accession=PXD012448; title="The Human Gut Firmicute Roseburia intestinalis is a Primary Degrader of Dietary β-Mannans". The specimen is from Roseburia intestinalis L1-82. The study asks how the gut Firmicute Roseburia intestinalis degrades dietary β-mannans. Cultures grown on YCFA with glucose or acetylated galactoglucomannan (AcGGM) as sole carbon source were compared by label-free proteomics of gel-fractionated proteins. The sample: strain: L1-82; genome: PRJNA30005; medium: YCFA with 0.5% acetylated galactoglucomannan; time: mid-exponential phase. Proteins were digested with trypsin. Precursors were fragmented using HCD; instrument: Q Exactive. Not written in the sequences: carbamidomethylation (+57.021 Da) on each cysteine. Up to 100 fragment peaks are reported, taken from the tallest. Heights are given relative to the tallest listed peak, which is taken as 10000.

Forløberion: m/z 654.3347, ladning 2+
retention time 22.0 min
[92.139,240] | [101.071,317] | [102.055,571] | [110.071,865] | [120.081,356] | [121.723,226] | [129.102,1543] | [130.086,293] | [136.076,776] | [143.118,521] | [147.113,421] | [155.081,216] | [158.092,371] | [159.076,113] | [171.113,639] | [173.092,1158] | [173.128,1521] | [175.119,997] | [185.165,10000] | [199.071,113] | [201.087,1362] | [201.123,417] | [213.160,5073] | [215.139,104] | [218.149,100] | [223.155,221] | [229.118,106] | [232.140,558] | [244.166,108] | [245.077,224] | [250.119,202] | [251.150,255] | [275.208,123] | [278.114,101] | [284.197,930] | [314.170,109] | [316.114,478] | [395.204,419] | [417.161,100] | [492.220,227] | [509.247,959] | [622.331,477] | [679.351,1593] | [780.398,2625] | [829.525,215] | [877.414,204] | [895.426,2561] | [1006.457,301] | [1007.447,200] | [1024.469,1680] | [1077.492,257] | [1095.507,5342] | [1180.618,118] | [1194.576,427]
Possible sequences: {"LVAEDTGLNYGR": "confident, 99%"}
PTMs: none | Formula: C56H90N16O20 | Calculated monoisotopic mass: 1306.6517 Da | Error: +2.4 ppm | Matched intensity: 84% | Bonds covered: 11 of 11 | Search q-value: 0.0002 | Protein's organism: Roseburia intestinalis | Observed mass: 1306.655 Da | Order not shown by the fragments: none
Peaks accounted for: 175.119 y(1); 232.140 y(2); 395.204 y(3); 509.247 y(4); 622.331 y(5); 679.351 y(6); 780.398 y(7); 895.426 y(8); 1024.469 y(9); 1095.507 y(10); 1194.576 y(11); 213.160 b(2); 284.197 b(3); 158.092 y(1)-NH3; 492.220 y(4)-NH3; 877.414 y(8)-H2O; 1006.457 y(9)-H2O; 1007.447 y(9)-NH3; 1077.492 y(10)-H2O; 185.165 a(2); 143.118 int. VA-CO; 159.076 int. TG; 171.113 int. VA; 173.092 int. AE-CO; 201.087 int. AE; 245.077 int. ED; 250.119 int. NY-CO; 278.114 int. NY; 316.114 int. AED; 417.161 int. AEDT; 102.055 imm(E); 136.076 imm(Y)